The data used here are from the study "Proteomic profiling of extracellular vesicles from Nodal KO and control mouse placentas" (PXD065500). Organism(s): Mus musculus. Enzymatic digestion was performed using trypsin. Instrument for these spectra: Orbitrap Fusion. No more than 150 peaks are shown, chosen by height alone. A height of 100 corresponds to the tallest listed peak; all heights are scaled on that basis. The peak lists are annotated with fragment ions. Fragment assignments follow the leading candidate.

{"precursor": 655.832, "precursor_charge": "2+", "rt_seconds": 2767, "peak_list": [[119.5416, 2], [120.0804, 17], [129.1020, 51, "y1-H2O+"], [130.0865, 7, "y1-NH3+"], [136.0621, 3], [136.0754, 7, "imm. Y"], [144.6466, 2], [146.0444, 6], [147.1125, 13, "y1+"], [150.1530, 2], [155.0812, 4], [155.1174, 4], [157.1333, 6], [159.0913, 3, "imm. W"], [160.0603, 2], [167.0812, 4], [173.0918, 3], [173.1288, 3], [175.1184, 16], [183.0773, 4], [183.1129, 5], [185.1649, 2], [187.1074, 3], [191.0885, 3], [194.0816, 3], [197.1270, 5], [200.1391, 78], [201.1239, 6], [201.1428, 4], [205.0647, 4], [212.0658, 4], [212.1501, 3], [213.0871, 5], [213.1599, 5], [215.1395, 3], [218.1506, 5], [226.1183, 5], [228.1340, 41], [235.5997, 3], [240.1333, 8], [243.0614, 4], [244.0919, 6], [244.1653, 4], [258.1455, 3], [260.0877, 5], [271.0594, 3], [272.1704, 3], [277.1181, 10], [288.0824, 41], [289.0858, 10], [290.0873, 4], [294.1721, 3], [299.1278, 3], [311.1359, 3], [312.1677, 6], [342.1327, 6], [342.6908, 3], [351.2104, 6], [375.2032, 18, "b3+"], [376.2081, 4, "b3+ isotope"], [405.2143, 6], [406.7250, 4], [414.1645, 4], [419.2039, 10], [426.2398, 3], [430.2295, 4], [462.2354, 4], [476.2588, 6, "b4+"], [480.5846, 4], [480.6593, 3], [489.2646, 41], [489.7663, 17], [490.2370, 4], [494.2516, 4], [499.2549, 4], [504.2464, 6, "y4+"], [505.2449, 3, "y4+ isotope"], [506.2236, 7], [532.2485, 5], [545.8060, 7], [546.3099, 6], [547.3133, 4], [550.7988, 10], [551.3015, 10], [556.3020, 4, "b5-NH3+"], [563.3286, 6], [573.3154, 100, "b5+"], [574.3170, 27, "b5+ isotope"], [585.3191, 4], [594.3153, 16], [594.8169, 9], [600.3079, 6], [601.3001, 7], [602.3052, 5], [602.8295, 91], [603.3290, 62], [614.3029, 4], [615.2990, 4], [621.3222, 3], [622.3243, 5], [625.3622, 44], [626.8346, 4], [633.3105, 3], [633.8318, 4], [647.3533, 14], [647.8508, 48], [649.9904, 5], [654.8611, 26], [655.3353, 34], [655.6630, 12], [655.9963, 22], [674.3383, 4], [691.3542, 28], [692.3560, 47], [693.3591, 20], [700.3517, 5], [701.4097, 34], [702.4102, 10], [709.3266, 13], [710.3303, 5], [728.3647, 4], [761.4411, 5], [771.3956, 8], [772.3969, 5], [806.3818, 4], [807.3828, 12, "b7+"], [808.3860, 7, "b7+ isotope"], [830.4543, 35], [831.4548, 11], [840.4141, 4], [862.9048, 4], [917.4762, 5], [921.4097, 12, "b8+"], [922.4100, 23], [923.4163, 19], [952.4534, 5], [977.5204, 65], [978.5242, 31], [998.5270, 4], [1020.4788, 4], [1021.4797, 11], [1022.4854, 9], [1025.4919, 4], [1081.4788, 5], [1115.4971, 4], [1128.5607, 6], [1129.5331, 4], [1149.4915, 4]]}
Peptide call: KM[Oxidation]VTPYANGWK
How sure: 0.90
Mods: oxidation on M2
Calculated mass: 1309.6489 Da
Cleavages seen: 6 of 10
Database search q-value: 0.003
Measured neutral mass: 1309.649 Da
Apparently also in the isolation window: RDTVEVALEDKGDNTFR (3+), giving y1+ 175.12, b5+ 601.30, b6+ 700.35, y6+ 709.33, b7+ 771.40, y8+ 952.45, y9+ 1081.48, b10+ 1128.56